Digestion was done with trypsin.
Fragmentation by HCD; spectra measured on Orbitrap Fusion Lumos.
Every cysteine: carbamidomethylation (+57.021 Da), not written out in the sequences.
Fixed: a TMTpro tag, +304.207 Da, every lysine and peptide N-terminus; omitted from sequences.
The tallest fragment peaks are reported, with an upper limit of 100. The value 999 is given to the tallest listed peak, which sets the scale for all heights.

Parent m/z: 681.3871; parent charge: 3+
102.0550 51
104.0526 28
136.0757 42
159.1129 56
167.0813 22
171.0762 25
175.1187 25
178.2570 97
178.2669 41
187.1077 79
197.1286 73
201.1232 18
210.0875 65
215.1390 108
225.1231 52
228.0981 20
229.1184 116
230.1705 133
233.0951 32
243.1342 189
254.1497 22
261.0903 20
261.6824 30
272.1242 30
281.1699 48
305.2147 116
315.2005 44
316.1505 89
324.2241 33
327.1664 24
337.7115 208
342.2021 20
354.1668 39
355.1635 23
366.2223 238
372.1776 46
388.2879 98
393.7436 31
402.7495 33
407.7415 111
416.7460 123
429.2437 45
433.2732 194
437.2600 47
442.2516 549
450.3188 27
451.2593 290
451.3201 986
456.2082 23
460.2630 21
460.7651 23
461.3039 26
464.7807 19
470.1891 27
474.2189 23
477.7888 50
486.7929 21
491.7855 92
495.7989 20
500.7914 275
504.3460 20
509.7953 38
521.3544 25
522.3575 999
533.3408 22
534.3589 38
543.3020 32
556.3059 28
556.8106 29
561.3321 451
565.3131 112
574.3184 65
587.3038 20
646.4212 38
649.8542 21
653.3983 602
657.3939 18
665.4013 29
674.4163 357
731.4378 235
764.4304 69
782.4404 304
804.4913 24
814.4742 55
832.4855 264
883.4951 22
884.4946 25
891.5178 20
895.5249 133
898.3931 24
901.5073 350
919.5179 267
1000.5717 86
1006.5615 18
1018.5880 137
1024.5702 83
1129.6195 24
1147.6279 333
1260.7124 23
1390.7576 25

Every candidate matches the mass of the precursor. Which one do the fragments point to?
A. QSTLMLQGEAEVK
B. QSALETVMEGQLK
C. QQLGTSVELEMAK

Choose C, QQLGTSVELEMAK.

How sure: 99%
Annotation:
451.32	y1
522.36	y2
261.68	y2²⁺
653.40	y3
782.44	y4
895.52	y5
1024.57	y6
433.27	b1
561.33	b2
674.42	b3
731.44	b4
832.49	b5
919.52	b6
1018.59	b7
1147.63	b8
1260.71	b9
504.35	y2-H2O
764.43	y4-H2O
1006.56	y6-H2O
657.39	b3-NH3
814.47	b5-H2O
901.51	b6-H2O
1000.57	b7-H2O
1129.62	b8-H2O
533.34	a2
646.42	a3
804.49	a5
891.52	a6
159.11	int SV-CO
187.11	int SV
201.12	int VE-CO
215.14	int EL-CO
225.12	int EL-H2O
229.12	int VE
233.10	int EM-CO
243.13	int EL
261.09	int EM
316.15	int SVE
342.20	int VEL
354.17	int ELE-H2O
372.18	int ELE
102.06	imm E
104.05	imm M
305.21	tag ion